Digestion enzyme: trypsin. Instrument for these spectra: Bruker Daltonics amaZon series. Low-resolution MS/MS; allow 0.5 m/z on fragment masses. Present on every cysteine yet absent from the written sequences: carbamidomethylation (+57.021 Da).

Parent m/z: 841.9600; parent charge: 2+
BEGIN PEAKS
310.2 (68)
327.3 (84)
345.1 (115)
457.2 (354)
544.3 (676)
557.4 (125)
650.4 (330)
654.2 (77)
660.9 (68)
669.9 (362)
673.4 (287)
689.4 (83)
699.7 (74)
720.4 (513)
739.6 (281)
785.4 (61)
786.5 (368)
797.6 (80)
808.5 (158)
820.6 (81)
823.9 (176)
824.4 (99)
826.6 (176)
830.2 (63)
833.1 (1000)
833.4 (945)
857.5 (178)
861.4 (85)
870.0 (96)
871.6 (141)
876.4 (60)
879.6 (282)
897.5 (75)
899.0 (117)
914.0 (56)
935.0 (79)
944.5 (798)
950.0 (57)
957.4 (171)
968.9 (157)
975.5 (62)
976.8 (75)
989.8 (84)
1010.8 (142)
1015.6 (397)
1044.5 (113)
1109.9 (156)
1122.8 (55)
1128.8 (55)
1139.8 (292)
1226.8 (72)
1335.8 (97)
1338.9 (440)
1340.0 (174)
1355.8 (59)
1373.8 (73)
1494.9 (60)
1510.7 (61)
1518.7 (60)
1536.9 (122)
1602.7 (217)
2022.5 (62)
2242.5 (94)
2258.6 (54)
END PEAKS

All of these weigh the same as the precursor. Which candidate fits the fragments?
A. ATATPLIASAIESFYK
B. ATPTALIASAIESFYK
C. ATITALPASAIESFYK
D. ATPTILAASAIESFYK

Best fit: A
Count of matched b and y ions: 22 for A, 18 for B, 18 for C and 17 for D.

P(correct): 99%
Peak annotations:
310.2 → y2
327.3 → b4-H2O
345.1 → b4
457.2 → y3
544.3 → y4
650.4 → b7-H2O
660.9 → y12-H2O^2
669.9 → y12^2
673.4 → y5
720.4 → y13^2
739.6 → b8
786.5 → y6
797.6 → y15-H2O^2
808.5 → b9-H2O
826.6 → b9
833.1 → p-H2O^2
857.5 → y7
879.6 → b10-H2O
897.5 → b10
944.5 → y8
1010.8 → b11
1015.6 → y9
1128.8 → y10
1139.8 → b12
1226.8 → b13
1338.9 → y12
1340.0 → y12 isotope
1355.8 → b14-H2O
1373.8 → b14
1510.7 → y14
1518.7 → b15-H2O
1536.9 → b15